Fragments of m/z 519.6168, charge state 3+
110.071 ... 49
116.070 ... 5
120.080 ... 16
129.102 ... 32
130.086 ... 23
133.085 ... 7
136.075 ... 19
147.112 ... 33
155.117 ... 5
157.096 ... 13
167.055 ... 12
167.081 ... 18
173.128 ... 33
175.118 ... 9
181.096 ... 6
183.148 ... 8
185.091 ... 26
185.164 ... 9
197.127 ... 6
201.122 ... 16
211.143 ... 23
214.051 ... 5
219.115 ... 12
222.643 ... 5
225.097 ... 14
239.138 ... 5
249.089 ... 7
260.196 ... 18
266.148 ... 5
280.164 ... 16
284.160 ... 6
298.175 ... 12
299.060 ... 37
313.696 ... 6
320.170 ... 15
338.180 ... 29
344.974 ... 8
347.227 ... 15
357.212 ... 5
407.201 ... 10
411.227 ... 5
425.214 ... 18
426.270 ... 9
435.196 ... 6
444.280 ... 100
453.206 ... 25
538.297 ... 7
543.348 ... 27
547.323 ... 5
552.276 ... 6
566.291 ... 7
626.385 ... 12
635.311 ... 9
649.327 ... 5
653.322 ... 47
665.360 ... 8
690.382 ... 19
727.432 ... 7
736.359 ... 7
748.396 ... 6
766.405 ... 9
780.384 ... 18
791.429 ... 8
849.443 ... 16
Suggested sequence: SLHSIDLTM[Oxidation]VPSIK
Confidence: 99%
Modifications: oxidation on M9
Formula: C68H117N17O22S
Error: +0.4 ppm
Share of listed intensity explained: 74%
Bonds covered: 12 of 13
Protein match: MAP-homologous protein 1 (MHP1, P43638)
Location: 751-764
Taxon: Saccharomyces cerevisiae
Observed mass: 1555.829 Da
Residues the ladder does not order: S1-L2
Interpreted peaks: {"y1": 147.112, "y2": 260.196, "y3": 347.227, "y4": 444.280, "y4²⁺": 222.643, "y5": 543.348, "y6": 690.382, "y7": 791.429, "b2": 201.122, "b3": 338.180, "b4": 425.214, "b5": 538.297, "b6": 653.322, "b7": 766.405, "b12²⁺": 649.327, "y1-H2O": 129.102, "y1-NH3": 130.086, "y4-H2O": 426.270, "y6-CH4SO": 626.385, "y7-CH4SO": 727.432, "b3-H2O": 320.170, "b4-H2O": 407.201, "b6-H2O": 635.311, "b7-H2O": 748.396, "b8-H2O": 849.443, "a2": 173.128, "int(PS-CO)": 157.096, "int(PS-H2O)": 167.081, "int(PS)": 185.091, "int(VP)": 197.127, "int(HS)": 225.097, "int(TM[Oxidation])": 249.089, "int(VPS-H2O)": 266.148, "int(PSI-H2O)": 280.164, "int(VPS)": 284.160, "int(PSI)": 298.175, "int(HSID)": 453.206, "immonium H": 110.071}

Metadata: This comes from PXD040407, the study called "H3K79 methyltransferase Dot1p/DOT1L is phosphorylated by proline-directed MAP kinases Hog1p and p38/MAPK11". Taxon: Saccharomyces cerevisiae. Experimental condition: material: purified Dot1p protein (gel band). The enzyme used for digestion was trypsin. Which instrument? Q Exactive HF.